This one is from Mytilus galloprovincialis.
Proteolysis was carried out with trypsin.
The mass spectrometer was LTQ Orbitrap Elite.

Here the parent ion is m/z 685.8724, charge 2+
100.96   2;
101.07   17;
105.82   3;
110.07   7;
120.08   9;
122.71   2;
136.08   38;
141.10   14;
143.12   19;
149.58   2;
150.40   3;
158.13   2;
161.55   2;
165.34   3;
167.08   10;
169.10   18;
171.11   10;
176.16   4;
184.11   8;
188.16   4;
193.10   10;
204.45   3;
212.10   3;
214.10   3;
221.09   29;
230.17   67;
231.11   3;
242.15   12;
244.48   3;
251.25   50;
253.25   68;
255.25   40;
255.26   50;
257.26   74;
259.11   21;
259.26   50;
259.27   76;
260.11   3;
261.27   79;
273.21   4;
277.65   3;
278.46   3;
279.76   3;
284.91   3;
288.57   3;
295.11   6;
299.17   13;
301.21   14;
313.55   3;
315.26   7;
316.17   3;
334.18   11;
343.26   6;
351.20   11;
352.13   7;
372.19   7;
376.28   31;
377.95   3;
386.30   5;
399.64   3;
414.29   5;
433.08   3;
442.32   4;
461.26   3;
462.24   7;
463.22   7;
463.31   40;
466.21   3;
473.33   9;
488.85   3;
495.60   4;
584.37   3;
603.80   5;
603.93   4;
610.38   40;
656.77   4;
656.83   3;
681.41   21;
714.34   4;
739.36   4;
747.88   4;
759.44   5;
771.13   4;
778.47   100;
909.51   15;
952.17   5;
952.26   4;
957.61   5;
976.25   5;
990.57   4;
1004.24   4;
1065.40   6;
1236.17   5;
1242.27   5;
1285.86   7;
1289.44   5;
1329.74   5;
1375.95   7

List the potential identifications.
YGIQMPAFSK(tmt) (secure, 99%)

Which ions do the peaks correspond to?
101.07: immonium Q | 120.08: immonium F | 136.08: immonium Y | 193.10: a2 | 221.09: b2 | 230.17: whole tag | 299.17: internal GIQ | 316.17: b3-H2O | 334.18: b3 | 376.28: y1 | 462.24: b4 | 463.31: y2 | 610.38: y3 | 681.41: y4 | 778.47: y5 | 909.51: y6

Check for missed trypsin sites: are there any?
Missed sites: 0.

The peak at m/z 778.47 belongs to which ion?
That's y5 at m/z 778.47, in other words the last 5 residues (PAFSK), charge 1+.

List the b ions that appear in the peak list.
b2, b3 and b4.

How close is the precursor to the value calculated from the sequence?
The deviation from the calculated m/z of 685.8706 is +2.6 ppm.